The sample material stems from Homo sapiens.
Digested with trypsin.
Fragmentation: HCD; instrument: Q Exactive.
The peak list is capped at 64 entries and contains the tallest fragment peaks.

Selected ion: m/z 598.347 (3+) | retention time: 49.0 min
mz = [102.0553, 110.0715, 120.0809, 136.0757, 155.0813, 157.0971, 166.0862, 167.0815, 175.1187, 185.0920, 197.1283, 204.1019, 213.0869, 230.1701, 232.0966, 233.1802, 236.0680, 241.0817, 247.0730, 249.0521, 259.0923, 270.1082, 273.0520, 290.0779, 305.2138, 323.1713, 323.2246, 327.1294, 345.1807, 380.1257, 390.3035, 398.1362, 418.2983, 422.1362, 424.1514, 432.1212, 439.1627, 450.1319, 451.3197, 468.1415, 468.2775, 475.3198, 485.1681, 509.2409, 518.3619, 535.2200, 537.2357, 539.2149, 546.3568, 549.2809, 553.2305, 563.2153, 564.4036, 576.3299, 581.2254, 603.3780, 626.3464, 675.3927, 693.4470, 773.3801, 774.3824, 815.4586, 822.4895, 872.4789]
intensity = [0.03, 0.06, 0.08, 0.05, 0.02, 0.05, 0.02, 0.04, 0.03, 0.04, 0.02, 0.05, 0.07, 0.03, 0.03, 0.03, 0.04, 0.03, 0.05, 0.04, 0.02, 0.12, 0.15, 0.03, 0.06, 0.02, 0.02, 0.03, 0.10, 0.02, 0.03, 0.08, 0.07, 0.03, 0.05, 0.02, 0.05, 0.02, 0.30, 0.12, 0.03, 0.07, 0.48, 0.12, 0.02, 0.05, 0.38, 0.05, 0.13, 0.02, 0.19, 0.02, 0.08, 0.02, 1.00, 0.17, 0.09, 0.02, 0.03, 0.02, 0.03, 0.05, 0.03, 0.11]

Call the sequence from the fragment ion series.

Given a precursor m/z of 598.347 and a charge of 3+, the neutral mass equals 1792.019 Da.

Reading the y ions from the C-terminus, with water plus a proton (19.018) as the start:
y1 451.3197: +432.3019 = K(+304.21)
y2 564.4036: +113.0839 = L/I
y3 693.4470: +129.0434 = E
y4 822.4895: +129.0425 = E
Gap from the last y ion to MH+: 970.54 = an open gap

b series read N-terminus first; origin at a proton (1.007):
b1 418.2983: +417.2910 = L/I with the terminal +304.21
b2 475.3198: +57.0215 = G
b3 546.3568: +71.0370 = A
b4 603.3780: +57.0212 = G
b6 815.4586: +212.0806 = a gap that could be D + P
b7 872.4789: +57.0203 = G

The complement of y 822.4895 lies 99.07 from b 872.4789: V

That gives [TMTpro]-LGAG[gap 212.0806]GVEELK[TMTpro]; these steps do not settle the rest. Each L may be isoleucine.

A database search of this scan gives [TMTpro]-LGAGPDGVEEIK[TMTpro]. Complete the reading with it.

212.0806 Da is PD, whose residues add up to 212.080.
The peptide's calculated mass is 1792.023 Da.

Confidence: 0.99
Fragment assignments:
- 102.0553: immonium E
- 270.1082: internal GPD
- 305.2138: tag ion
- 327.1294: internal GPDG
- 390.3035: a1+
- 418.2983: b1+
- 451.3197: y1+
- 475.3198: b2+
- 518.3619: a3+
- 546.3568: b3+
- 564.4036: y2+
- 603.3780: b4+
- 693.4470: y3+
- 815.4586: b6+
- 822.4895: y4+
- 872.4789: b7+